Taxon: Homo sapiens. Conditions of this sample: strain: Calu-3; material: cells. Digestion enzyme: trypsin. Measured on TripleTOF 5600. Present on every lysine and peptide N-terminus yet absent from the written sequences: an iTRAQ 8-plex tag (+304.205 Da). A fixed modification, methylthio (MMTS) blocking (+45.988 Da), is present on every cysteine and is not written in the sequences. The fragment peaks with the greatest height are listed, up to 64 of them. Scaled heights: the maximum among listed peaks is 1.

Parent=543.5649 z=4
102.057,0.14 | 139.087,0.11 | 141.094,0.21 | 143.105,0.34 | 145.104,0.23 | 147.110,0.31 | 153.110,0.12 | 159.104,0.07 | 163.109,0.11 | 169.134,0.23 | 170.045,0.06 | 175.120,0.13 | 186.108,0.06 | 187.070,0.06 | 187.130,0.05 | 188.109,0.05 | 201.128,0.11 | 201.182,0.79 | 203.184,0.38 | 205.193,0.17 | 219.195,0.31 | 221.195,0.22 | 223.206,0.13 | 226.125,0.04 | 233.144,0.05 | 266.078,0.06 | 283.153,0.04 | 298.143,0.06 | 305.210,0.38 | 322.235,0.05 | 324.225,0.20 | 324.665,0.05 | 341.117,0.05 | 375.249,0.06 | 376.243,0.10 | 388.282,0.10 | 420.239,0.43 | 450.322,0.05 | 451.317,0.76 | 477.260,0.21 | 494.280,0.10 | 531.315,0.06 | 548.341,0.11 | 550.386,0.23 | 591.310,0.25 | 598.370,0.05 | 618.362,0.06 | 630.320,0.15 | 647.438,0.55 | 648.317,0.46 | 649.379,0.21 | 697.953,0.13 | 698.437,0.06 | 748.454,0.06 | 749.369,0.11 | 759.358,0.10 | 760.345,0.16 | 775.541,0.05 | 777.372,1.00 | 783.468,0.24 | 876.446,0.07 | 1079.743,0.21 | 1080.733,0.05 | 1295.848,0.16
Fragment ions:
internal-GE	187.070
cleaved tag	305.210
y3++	324.225
b1	420.239
y1	451.317
b2	477.260
y2	550.386
b3	591.310
b4-H2O	630.320
y3	647.438
b4	648.317
internal-TDK	649.379
y7++	697.953
internal-VTDK	748.454
a5	749.369
b5-H2O	759.358
b5-NH3	760.345
b5	777.372
b6	876.446
y4	1079.743
ID: DGNGEVTDKPVK (very high)
Monoisotopic mass: 2170.2362 Da
Precursor error: -2.6 ppm
Organism: Homo sapiens
Stretches of unproven order: T7-D8